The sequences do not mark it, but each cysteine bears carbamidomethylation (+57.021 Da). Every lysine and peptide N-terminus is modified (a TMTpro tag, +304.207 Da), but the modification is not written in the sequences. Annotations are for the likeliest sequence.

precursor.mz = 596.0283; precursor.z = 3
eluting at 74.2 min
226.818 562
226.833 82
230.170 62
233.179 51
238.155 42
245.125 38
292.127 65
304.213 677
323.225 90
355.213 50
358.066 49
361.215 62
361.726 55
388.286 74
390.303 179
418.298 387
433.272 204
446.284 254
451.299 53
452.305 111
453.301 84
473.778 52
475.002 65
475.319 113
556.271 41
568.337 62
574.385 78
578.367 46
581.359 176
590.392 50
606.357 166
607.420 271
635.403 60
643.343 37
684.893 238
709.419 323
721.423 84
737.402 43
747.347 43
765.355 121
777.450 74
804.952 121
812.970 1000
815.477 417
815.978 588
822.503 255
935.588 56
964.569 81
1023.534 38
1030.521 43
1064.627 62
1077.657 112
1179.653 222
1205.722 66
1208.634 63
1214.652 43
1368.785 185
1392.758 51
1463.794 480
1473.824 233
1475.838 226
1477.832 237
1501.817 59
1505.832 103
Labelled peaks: y2²⁺ at 304.21 | y3²⁺ at 361.73 | a1 at 390.30 | b1 at 418.30 | b2 at 581.36 | y2-NH3 at 590.39 | y2 at 607.42 | y8²⁺ at 684.89 | b3 at 709.42 | b4 at 822.50 | b5 at 935.59 | y5 at 964.57 | b6 at 1064.63 | y6 at 1077.66 | b7 at 1179.65 | y7 at 1205.72 | y8 at 1368.79
Assignment: IYQLIEDKR
Chance of being right: 99%
Elemental formula: C69[13C]14H138N16[15N]4O22
Precursor error: -0.8 ppm
Share of listed intensity explained: 34%
Bond coverage: 7 of 8
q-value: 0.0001
Protein match: ATP-dependent DNA helicase RecQ (B9G79_13660, A0A1Z3NAP9)
Organism: Bdellovibrio bacteriovorus
Order taken from the database: K8-R9

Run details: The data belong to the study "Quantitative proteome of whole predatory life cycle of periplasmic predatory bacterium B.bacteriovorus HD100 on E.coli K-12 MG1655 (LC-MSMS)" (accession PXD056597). The sample analysed here came from Bdellovibrio bacteriovorus HD100. Experimental condition: strain: HD100 and K-12 MG1655; material: cell pellet; genotype: wild type; medium: Ca/HEPES buffer. The protein sample was treated with trypsin for digestion. Acquisition was done on Orbitrap Fusion Lumos.